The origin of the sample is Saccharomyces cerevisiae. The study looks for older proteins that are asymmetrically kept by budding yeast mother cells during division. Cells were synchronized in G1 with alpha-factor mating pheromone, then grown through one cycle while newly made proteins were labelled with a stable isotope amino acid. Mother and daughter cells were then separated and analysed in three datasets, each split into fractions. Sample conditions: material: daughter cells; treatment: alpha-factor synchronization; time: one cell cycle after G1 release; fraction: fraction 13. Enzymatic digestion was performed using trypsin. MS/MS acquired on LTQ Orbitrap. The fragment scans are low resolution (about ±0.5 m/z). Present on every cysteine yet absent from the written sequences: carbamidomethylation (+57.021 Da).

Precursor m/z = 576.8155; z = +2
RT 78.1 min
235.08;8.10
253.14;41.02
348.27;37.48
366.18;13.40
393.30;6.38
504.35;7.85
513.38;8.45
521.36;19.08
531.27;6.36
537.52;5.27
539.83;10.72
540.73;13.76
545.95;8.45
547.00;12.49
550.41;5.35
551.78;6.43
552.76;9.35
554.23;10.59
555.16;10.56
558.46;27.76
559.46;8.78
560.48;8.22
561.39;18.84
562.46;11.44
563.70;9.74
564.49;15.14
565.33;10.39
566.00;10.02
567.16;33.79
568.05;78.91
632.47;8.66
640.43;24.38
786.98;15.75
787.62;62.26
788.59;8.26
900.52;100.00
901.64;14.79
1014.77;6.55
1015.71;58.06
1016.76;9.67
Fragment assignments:
ion	m/z
y5	640.43
y6	787.62
y7	900.52
y8	1015.71
b2	253.14
b3	366.18
b4	513.38
b2-H2O	235.08
b3-H2O	348.27
parent-H2O²⁺	568.05
y6 13C	788.59
y8 13C	1016.76
Top hit: HDIFLQFAR[Label:13C(6)] (0.99)
Mods: a heavy SILAC label on R9
Formula: C48[13C]6H79N15O13
Monoisotopic mass: 1151.6183 Da
Matched intensity: 58%
Backbone bonds with an ion: 4 of 8
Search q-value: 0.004
Measured neutral mass: 1151.616 Da
Order not fixed by the main ion series: L5-R9